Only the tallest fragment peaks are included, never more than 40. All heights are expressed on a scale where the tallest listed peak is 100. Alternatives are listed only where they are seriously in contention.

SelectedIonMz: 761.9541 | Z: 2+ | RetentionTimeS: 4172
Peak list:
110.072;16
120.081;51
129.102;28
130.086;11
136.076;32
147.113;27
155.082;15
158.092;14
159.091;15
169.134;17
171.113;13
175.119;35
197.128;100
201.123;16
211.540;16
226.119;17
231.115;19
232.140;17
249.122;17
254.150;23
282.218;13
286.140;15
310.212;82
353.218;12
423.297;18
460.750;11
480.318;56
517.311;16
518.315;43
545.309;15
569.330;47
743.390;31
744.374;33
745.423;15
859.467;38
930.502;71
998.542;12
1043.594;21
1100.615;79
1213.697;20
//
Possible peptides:
- (+26)-LGLLGLANSLAIEGR (probable, 90%)
Mods: an acetaldehyde adduct on the N-terminus; Share of listed intensity explained: 56%; Backbone bonds with an ion: 10 of 14; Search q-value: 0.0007; Protein: Peroxisomal multifunctional enzyme type 2 (HSD17B4, P51659); Protein positions: 169-183; Precursor neutral mass: 1521.894 Da
Peak identities: [(175.119, "y1"), (232.140, "y2"), (545.309, "y5"), (745.423, "y7"), (859.467, "y8"), (930.502, "y9"), (1043.594, "y10"), (1100.615, "y11"), (1213.697, "y12"), (197.128, "b2"), (310.212, "b3"), (423.297, "b4"), (480.318, "b5"), (158.092, "y1-NH3"), (169.134, "a2"), (282.218, "a3"), (171.113, "GL internal"), (201.123, "SL internal")]

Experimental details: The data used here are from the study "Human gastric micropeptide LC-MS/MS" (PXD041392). Source organism: Homo sapiens. The peptides come from proteins digested with trypsin. These are HCD spectra acquired on Orbitrap Fusion Lumos.